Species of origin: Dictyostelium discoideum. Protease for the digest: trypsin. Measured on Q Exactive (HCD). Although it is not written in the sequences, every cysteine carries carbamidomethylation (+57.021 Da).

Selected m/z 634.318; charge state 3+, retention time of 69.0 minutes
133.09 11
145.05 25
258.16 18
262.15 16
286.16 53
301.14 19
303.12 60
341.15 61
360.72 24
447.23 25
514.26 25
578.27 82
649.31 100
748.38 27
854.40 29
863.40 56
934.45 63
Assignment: VWIDPNEIADVAMANSR (confidence 0.99)
Chemical formula: C82H129N23O27S
Explained intensity: 80%
Cleavages seen: 10 of 16
Protein: Large ribosomal subunit protein eL19 (rpl19, P14329)
Protein's organism: Dictyostelium discoideum
Neutral mass: 1899.932 Da
Peak identities: y2 = 262.15, y4 = 447.23, y5 = 578.27, y6 = 649.31, y7 = 748.38, y8 = 863.40, y9 = 934.45, b2 = 286.16, b4 = 514.26, b7 = 854.40, a2 = 258.16, int(PNE) = 341.15